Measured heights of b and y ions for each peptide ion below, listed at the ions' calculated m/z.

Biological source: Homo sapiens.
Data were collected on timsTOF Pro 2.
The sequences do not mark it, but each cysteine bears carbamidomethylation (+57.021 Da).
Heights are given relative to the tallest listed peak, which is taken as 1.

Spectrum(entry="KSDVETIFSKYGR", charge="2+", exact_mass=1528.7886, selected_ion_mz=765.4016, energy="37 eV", peak_list=[(216.134, 0.28, "b2"), (331.161, 0.69, "b3"), (395.204, 0.26, "y3"), (430.230, 0.36, "b4"), (523.299, 0.35, "y4"), (559.272, 0.38, "b5"), (610.331, 1.00, "y5"), (660.320, 0.11, "b6"), (757.399, 0.56, "y6"), (773.404, 0.53, "b7"), (870.483, 0.46, "y7"), (920.472, 0.10, "b8"), (971.531, 0.12, "y8"), (1100.573, 0.31, "y9"), (1135.599, 0.11, "b10"), (1199.642, 0.11, "y10"), (1314.669, 0.10, "y11")])

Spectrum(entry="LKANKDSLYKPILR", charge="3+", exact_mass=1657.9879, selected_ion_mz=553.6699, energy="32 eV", peak_list=[(313.223, 0.10, "b3"), (401.287, 0.20, "y3"), (435.756, 0.18, "b8++"), (451.795, 0.08, "y7++"), (495.311, 0.14, "y8++"), (498.340, 1.00, "y4"), (552.824, 0.11, "y9++"), (555.361, 0.02, "b5"), (616.872, 0.11, "y10++"), (626.435, 0.19, "y5"), (673.893, 0.14, "y11++"), (709.412, 0.08, "y12++"), (757.420, 0.03, "b7"), (773.459, 0.13, "y13++"), (789.498, 0.11, "y6"), (870.504, 0.03, "b8"), (902.582, 0.06, "y7"), (989.614, 0.07, "y8"), (1033.568, 0.06, "b9"), (1104.641, 0.03, "y9"), (1232.736, 0.07, "y10")])

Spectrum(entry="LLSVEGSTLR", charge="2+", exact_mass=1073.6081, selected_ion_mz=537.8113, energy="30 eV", peak_list=[(227.175, 0.09, "b2"), (288.203, 0.17, "y2"), (314.207, 0.15, "b3"), (476.283, 0.31, "y4"), (533.304, 0.49, "y5"), (662.347, 0.58, "y6"), (761.415, 0.47, "y7"), (848.447, 1.00, "y8"), (961.531, 0.09, "y9")])

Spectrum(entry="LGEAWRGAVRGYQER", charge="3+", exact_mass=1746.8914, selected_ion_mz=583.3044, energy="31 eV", peak_list=[(300.155, 0.67, "b3"), (304.162, 0.60, "y2"), (404.707, 0.49, "y6++"), (432.220, 0.66, "y3"), (454.241, 0.48, "y7++"), (489.759, 0.30, "y8++"), (518.270, 0.50, "y9++"), (548.804, 0.61, "b10++"), (557.272, 0.64, "b5"), (577.315, 0.60, "b11++"), (595.283, 0.08, "y4"), (652.305, 0.81, "y5"), (658.847, 1.00, "b12++"), (689.360, 0.54, "y11++"), (713.373, 0.28, "b6"), (722.876, 0.47, "b13++"), (724.879, 0.53, "y12++"), (770.394, 0.09, "b7"), (787.397, 0.37, "b14++"), (789.400, 0.32, "y13++"), (817.911, 0.18, "y14++"), (841.432, 0.08, "b8"), (940.500, 0.45, "b9"), (1096.601, 0.28, "b10")])

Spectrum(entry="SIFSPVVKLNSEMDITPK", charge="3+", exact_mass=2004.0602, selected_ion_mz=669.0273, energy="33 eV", peak_list=[(244.166, 0.33, "y2"), (345.213, 1.00, "y3"), (348.192, 0.55, "b3"), (435.224, 0.33, "b4"), (458.297, 0.14, "y4"), (573.324, 0.47, "y5"), (631.345, 0.30, "b6"), (638.334, 0.13, "y11++"), (687.869, 0.16, "y12++"), (737.403, 0.58, "y13++"), (785.929, 0.47, "y14++"), (829.445, 0.47, "y15++"), (902.979, 0.82, "y16++"), (1034.482, 0.12, "y9"), (1147.566, 0.25, "y10"), (1275.661, 0.28, "y11"), (1374.730, 0.37, "y12"), (1473.798, 0.24, "y13")])

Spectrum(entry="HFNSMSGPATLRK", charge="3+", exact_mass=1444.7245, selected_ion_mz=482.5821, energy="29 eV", peak_list=[(259.176, 0.32, "y4++"), (285.135, 0.14, "b2"), (343.221, 0.49, "y6++"), (371.732, 0.18, "y7++"), (416.298, 0.28, "y3"), (465.200, 0.14, "b9++"), (480.768, 0.30, "y9++"), (486.210, 0.49, "b4"), (517.346, 0.15, "y4"), (588.383, 1.00, "y5"), (617.250, 0.30, "b5"), (650.317, 0.30, "b12++"), (685.436, 0.57, "y6"), (742.457, 0.43, "y7"), (761.304, 0.27, "b7"), (829.489, 0.50, "y8")])

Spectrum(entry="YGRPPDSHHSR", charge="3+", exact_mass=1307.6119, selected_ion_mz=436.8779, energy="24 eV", peak_list=[(237.627, 0.42, "b4++"), (262.151, 0.63, "y2"), (268.638, 0.41, "y4++"), (312.154, 0.54, "y5++"), (343.666, 1.00, "b6++"), (377.193, 0.80, "b3"), (399.210, 1.00, "y3"), (418.194, 0.69, "y7++"), (466.720, 0.76, "y8++"), (536.269, 0.30, "y4"), (573.282, 0.41, "y10++"), (623.301, 0.71, "y5"), (686.326, 0.78, "b6"), (738.328, 0.54, "y6"), (773.358, 0.52, "b7"), (835.381, 0.39, "y7"), (910.417, 0.60, "b8")])

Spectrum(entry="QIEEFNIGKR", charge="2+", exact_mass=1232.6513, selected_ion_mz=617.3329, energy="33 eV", peak_list=[(242.150, 0.27, "b2"), (360.235, 0.79, "y3"), (371.193, 0.33, "b3"), (473.319, 0.34, "y4"), (500.235, 0.07, "b4"), (587.362, 0.24, "y5"), (734.431, 0.31, "y6"), (863.473, 0.08, "y7"), (992.516, 1.00, "y8"), (1105.600, 0.07, "y9")])